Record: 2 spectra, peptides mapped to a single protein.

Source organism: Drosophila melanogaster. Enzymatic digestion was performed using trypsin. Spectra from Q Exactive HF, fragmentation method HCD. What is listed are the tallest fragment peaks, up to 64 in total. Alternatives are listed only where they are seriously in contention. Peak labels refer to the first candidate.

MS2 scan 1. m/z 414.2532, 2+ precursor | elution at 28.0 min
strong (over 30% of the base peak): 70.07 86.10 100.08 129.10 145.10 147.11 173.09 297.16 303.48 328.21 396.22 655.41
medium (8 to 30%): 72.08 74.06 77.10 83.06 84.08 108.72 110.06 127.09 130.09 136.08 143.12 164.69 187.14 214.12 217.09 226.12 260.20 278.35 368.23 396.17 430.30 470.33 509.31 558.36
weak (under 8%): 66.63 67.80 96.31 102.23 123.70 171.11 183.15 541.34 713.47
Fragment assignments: 70.07 -> P immonium; 72.08 -> V immonium; 74.06 -> T immonium; 84.08 -> K-NH3 immonium; 86.10 -> L/I immonium; 129.10 -> y1-H2O; 130.09 -> y1-NH3; 143.12 -> internal-AV-CO; 145.10 -> a2; 147.11 -> y1; 171.11 -> internal-AV; 173.09 -> b2; 226.12 -> internal-PQ; 260.20 -> y2; 297.16 -> internal-PQA; 328.21 -> y6 2+; 396.22 -> internal-PQAV; 430.30 -> y4; 509.31 -> internal-PQAVI; 541.34 -> y5-NH3; 558.36 -> y5; 655.41 -> y6
Peptide: ATPQAVIK
Chance of being right: 0.98
Lower-ranked matches: none close

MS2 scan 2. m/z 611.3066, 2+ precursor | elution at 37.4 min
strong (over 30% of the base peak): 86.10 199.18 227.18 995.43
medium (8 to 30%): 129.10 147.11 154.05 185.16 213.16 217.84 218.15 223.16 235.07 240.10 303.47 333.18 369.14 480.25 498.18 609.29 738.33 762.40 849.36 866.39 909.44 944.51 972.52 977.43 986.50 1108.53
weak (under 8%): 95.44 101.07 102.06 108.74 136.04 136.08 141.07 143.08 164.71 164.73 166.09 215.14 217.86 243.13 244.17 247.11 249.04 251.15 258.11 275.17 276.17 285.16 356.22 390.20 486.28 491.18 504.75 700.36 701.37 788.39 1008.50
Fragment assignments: 86.10 -> L/I immonium; 101.07 -> Q immonium; 102.06 -> E immonium; 129.10 -> y1-H2O; 147.11 -> y1; 199.18 -> a2; 215.14 -> internal-IE-CO; 218.15 -> y2; 227.18 -> b2; 240.10 -> internal-EQ-H2O; 243.13 -> internal-IE; 258.11 -> internal-EQ; 333.18 -> y3; 356.22 -> b3; 480.25 -> y4; 609.29 -> y5; 738.33 -> y6; 849.36 -> y7-NH3; 866.39 -> y7; 977.43 -> y8-H2O; 995.43 -> y8; 1108.53 -> y9
Peptide: LIEQEEFDAK
Chance of being right: 0.99
Lower-ranked matches: none close
Likely also present: LVVM(+15.99)SATLDAGK/2 at m/z 610.83, with 213.16 -> b2; 275.17 -> y3; 390.20 -> y4; 762.40 -> y8; 909.44 -> y9; 1008.50 -> y10

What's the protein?
MMS19 nucleotide excision repair protein (Mms19, Q95U54).

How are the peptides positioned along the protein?
LIEQEEFDAK (435-444), ATPQAVIK (825-832).

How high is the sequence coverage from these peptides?
2%, that is 18 of 959 residues.